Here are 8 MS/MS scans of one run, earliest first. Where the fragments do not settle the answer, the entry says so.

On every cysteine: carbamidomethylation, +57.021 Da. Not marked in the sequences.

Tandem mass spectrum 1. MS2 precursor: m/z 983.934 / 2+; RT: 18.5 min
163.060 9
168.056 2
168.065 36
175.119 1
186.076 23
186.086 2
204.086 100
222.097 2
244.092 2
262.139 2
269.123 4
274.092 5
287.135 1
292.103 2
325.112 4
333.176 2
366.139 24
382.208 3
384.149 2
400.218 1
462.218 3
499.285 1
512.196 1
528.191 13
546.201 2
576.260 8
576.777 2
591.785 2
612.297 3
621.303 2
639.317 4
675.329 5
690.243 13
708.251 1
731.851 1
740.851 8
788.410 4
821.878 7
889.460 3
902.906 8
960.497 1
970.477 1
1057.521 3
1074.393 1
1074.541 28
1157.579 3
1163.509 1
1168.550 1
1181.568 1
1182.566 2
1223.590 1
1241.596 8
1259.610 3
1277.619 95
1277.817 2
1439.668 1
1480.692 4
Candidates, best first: {"NATLVNEADK plus an N-glycan near 892 Da; its composition is open": "90%"}
Observed mass: 1965.853 Da
Labelled peaks: 168.07 is oxonium HexNAc-2H2O; 186.08 is oxonium HexNAc-H2O; 186.09 is b2; 204.09 is oxonium HexNAc; 244.09 is internal-NE; 262.14 is y2; 269.12 is b3-H2O; 287.14 is b3; 333.18 is y3; 366.14 is oxonium HexHexNAc; 382.21 is b4-H2O; 400.22 is b4; 462.22 is y4; 499.29 is b5; 528.19 is oxonium Hex2HexNAc; 576.26 is y5; 639.32 is Y1++; 675.33 is y6; 740.85 is Y2++; 788.41 is y7; 821.88 is Y3++; 889.46 is y8; 902.91 is Y4++; 960.50 is y9; 1074.54 is Y0; 1277.62 is Y1; 1480.69 is Y2

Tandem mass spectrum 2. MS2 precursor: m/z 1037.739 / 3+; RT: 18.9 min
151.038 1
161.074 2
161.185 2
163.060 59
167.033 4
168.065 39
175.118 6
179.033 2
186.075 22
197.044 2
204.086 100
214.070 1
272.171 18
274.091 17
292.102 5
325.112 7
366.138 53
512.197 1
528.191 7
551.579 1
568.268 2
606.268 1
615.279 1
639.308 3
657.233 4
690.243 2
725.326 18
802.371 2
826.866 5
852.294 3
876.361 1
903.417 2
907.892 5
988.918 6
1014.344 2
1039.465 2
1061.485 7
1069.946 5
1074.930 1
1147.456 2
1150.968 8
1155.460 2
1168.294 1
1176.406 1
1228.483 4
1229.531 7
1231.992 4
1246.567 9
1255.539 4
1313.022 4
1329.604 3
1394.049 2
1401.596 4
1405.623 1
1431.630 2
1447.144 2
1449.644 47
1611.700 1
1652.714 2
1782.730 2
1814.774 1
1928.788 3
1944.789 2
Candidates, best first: {"ANGTTYATYER carrying about 1865 Da of N-glycan of unsettled composition": "90%"}
Observed mass: 3110.195 Da
Labelled peaks: 168.07 is oxonium HexNAc-2H2O; 175.12 is y1; 186.08 is oxonium HexNAc-H2O; 204.09 is oxonium HexNAc; 366.14 is oxonium HexHexNAc; 528.19 is oxonium Hex2HexNAc; 551.58 is Y2+++; 568.27 is y4; 639.31 is y5; 725.33 is Y1++; 802.37 is y6; 826.87 is Y2++; 903.42 is y7; 907.89 is Y3++; 988.92 is Y4++; 1061.49 is y9; 1069.95 is Y5++; 1246.57 is Y0; 1449.64 is Y1; 1652.71 is Y2; 1814.77 is Y3

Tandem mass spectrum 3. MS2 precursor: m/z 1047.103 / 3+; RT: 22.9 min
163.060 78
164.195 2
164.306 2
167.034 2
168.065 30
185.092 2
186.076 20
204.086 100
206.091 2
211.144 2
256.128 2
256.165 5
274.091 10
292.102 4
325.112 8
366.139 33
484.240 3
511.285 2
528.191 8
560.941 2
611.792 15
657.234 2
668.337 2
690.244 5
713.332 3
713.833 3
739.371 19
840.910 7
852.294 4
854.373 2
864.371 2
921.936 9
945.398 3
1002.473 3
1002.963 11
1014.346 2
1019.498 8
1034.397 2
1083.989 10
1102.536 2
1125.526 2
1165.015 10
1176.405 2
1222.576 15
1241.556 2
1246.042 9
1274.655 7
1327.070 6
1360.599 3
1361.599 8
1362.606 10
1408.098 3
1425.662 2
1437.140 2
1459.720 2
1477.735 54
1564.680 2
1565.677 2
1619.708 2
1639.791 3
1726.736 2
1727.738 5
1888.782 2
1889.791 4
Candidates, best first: no peptide assigned
Observed mass: 3138.287 Da

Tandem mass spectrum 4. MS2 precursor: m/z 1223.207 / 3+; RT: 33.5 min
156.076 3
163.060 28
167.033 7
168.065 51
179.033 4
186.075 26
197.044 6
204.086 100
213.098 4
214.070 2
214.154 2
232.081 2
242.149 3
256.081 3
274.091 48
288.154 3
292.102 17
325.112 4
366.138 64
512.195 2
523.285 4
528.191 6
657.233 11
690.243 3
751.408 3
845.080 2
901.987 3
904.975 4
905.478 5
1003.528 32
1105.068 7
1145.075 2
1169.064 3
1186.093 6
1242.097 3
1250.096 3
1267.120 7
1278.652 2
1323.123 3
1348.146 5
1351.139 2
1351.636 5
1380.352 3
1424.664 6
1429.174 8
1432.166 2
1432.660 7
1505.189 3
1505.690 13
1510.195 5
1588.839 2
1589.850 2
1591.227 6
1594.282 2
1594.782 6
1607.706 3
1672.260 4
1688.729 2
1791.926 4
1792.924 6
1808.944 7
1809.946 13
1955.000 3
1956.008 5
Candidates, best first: unknown
Observed mass: 3666.599 Da

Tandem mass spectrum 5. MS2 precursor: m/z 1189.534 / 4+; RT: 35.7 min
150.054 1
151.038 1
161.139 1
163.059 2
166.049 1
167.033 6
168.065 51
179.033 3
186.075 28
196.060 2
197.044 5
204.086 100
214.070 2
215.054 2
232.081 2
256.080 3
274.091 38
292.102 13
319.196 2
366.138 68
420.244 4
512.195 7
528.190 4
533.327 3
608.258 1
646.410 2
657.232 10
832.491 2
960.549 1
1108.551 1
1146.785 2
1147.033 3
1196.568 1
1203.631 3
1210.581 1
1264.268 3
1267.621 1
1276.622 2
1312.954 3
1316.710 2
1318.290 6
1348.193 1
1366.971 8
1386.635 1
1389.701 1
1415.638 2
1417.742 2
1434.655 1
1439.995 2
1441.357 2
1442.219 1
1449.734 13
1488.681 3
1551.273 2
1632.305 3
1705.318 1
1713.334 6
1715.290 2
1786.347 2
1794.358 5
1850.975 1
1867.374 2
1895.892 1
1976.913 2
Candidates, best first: {"M[Oxidation]VSHHN[Glycan:HexNAc4Hex5Fuc1NeuAc1]LTTGATLINEQWLLTTAK": "90%"}
Monoisotopic mass: 4754.1149 Da; Share of listed intensity explained: 80%; Observed mass: 4754.107 Da; Stretches of unproven order: M1-H5, N6-L13, N15-E16, T22-K24
Labelled peaks: 168.07 is oxonium HexNAc-2H2O; 186.08 is oxonium HexNAc-H2O; 204.09 is oxonium HexNAc; 274.09 is oxonium NeuAc-H2O; 292.10 is oxonium NeuAc; 319.20 is y3; 366.14 is oxonium HexHexNAc; 420.24 is y4; 512.20 is oxonium HexHexNAcFuc; 528.19 is oxonium Hex2HexNAc; 533.33 is y5; 608.26 is b5; 646.41 is y6; 657.23 is oxonium HexHexNAcNeuAc; 832.49 is y7; 960.55 is y8; 1196.57 is Y5+++; 1203.63 is y10; 1316.71 is y11; 1348.19 is Y0++; 1449.73 is Y1++; 1551.27 is Y2++; 1632.31 is Y3++; 1713.33 is Y4++; 1794.36 is Y5++

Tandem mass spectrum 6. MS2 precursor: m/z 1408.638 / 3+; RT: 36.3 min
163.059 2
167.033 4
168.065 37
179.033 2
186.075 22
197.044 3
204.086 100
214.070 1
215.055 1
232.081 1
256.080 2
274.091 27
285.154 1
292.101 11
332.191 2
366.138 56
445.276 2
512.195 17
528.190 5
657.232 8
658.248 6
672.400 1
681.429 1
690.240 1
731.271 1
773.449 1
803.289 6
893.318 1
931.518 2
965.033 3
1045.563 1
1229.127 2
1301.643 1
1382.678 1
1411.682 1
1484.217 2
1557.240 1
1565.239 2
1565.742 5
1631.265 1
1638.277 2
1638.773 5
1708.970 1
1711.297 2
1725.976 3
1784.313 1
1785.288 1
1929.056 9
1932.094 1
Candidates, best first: {"GLNIALVNGTTGAVLGQK with an N-glycan of about 2497 Da, composition not settled, taking the precursor as the M+1 isotope peak": "90%"}
Observed mass: 4222.892 Da
Labelled peaks: 168.07 is oxonium HexNAc-2H2O; 186.08 is oxonium HexNAc-H2O; 204.09 is oxonium HexNAc; 274.09 is oxonium NeuAc-H2O; 285.15 is b3; 292.10 is oxonium NeuAc; 332.19 is y3; 366.14 is oxonium HexHexNAc; 445.28 is y4; 512.20 is oxonium HexHexNAcFuc; 528.19 is oxonium Hex2HexNAc; 657.23 is oxonium HexHexNAcNeuAc; 672.40 is y7; 681.43 is b7; 773.45 is y8; 931.52 is y10; 965.03 is Y1++; 1045.56 is y11; 1725.98 is Y0; 1929.06 is Y1

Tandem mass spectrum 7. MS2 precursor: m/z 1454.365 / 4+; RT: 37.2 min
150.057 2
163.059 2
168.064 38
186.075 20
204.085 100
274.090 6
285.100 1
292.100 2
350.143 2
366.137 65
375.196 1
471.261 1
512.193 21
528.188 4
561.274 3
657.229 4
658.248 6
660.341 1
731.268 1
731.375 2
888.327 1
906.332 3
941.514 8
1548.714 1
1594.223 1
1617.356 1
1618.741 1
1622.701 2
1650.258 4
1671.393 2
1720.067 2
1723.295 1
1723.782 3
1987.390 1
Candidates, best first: {"M[Oxidation]HYDQSQPPYYN[Glycan:HexNAc5Hex6Fuc1NeuAc2]VTAMNVPIAVWNGGK as its M+2 isotope": "90%"}
Monoisotopic mass: 5811.3895 Da; Share of listed intensity explained: 91%; Observed mass: 5813.431 Da (M+2 peak); Stretches of unproven order: M1-H2, Y3-Q7, P8-V18, P19-I20, N24-K27
Labelled peaks: 168.06 is oxonium HexNAc-2H2O; 186.08 is oxonium HexNAc-H2O; 204.09 is oxonium HexNAc; 274.09 is oxonium NeuAc-H2O; 285.10 is b2; 292.10 is oxonium NeuAc; 366.14 is oxonium HexHexNAc; 375.20 is y4; 471.26 is y9++; 512.19 is oxonium HexHexNAcFuc; 528.19 is oxonium Hex2HexNAc; 561.27 is y5; 657.23 is oxonium HexHexNAcNeuAc; 660.34 is y6; 731.38 is y7; 888.33 is b7-H2O; 906.33 is b7; 941.51 is y9; 1548.71 is Y0++; 1650.26 is Y1++

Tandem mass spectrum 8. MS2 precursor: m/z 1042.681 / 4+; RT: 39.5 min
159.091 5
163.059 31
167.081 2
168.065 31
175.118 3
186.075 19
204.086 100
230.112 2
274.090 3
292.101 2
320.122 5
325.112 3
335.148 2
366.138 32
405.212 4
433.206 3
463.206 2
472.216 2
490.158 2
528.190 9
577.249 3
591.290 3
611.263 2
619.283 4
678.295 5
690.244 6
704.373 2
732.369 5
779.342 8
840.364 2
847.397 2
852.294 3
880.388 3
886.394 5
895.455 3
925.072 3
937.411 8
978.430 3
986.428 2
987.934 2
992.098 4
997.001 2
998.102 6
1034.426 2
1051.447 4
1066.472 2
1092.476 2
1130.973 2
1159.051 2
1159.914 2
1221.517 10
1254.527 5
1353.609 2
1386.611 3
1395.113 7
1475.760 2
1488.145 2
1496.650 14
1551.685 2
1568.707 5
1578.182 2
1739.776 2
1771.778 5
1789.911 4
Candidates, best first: {"FDGLWIDMNEPSSFVNGTTTNQCR carrying about 1378 Da of N-glycan of unsettled composition": "90%"}
Observed mass: 4166.695 Da
Labelled peaks: 159.09 is imm. W; 168.07 is oxonium HexNAc-2H2O; 175.12 is y1; 186.08 is oxonium HexNAc-H2O; 204.09 is oxonium HexNAc; 320.12 is b3; 335.15 is y2; 366.14 is oxonium HexHexNAc; 405.21 is a4; 433.21 is b4; 463.21 is y3; 472.22 is internal-DGLW; 490.16 is internal-DMNE; 528.19 is oxonium Hex2HexNAc; 577.25 is y4; 591.29 is a5; 619.28 is b5; 678.30 is y5; 704.37 is a6; 732.37 is b6; 779.34 is y6; 840.36 is y15-H2O++; 847.40 is b7; 880.39 is y7; 937.41 is y8; 978.43 is b8; 998.10 is Y1+++; 1034.43 is y9-NH3; 1051.45 is y9; 1092.48 is b9; 1221.52 is b10; 1395.11 is Y0++; 1496.65 is Y1++; 1551.69 is y14-NH3; 1568.71 is y14

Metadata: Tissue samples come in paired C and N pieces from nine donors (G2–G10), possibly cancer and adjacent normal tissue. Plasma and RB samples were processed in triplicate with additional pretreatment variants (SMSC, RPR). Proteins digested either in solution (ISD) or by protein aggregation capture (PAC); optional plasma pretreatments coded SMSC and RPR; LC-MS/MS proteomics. Digested with trypsin. The data were collected using HCD fragmentation.